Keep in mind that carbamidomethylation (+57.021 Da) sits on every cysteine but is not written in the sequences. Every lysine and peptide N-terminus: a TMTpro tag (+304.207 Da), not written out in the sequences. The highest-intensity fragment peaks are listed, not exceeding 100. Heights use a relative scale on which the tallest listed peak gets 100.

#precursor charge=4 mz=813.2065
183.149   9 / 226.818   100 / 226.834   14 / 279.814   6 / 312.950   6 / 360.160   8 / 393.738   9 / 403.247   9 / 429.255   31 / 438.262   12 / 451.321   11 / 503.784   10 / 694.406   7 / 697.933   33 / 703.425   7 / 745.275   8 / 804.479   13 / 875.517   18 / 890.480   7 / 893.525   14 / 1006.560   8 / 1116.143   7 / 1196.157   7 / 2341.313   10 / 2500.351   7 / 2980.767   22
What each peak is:
y1: 451.321
y7++: 697.933
y10++: 893.525
b4: 703.425
b5: 804.479
b6: 875.517
b7: 1006.560
internal-MLD: 360.160
Peptide call: GVLETAMLDVMYDIPSKNNVK, 90%
Modifications: only the fixed ones; Calculated mass: 3248.7970 Da; Explained intensity: 29%; Bond coverage: 7 of 20; Order not shown by the fragments: G1-E4, L8-M11, Y12-I14, P15-V20

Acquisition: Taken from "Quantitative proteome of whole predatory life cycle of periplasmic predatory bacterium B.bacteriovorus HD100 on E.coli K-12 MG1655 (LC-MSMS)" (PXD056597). The sample comes from Bdellovibrio bacteriovorus HD100. Conditions of this sample: strain: HD100 and K-12 MG1655; material: cell pellet; genotype: wild type; medium: Ca/HEPES buffer. The protein sample was treated with trypsin for digestion. Instrument | Orbitrap Fusion Lumos.